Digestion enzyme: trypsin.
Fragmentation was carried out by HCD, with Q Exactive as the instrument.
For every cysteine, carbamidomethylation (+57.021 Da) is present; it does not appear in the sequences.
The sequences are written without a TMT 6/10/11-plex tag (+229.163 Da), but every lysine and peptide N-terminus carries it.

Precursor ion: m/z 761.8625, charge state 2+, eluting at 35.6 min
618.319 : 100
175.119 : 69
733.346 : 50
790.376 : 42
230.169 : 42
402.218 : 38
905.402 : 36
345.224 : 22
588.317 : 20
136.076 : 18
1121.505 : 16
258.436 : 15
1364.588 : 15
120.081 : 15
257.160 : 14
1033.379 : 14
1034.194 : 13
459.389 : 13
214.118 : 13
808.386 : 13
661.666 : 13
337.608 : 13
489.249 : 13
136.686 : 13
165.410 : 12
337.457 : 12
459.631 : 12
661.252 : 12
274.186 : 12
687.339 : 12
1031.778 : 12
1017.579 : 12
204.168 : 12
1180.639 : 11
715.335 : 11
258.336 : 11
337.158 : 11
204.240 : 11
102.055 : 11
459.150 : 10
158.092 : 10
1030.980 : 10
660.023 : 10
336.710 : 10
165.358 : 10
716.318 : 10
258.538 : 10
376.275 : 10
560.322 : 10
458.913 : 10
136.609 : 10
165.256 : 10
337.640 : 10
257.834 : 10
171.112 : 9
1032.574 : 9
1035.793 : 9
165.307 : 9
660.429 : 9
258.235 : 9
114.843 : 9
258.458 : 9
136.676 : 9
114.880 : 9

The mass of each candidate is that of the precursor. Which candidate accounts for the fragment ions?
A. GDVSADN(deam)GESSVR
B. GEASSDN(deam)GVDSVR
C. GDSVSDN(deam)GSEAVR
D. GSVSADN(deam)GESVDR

Answer: C
b and y ions matched: 5 for A, 2 for B, 11 for C and 2 for D.

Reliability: 99%
Assignments: immonium E = 102.06 | y1-NH3 = 158.09 | internal-AV = 171.11 | y1 = 175.12 | tag ion = 230.17 | y2-NH3 = 257.16 | y2 = 274.19 | y3 = 345.22 | b2 = 402.22 | b3 = 489.25 | a4 = 560.32 | b4 = 588.32 | y6 = 618.32 | y7-H2O = 715.34 | y7-NH3 = 716.32 | y7 = 733.35 | b6 = 790.38 | b7 = 905.40 | y11 = 1121.51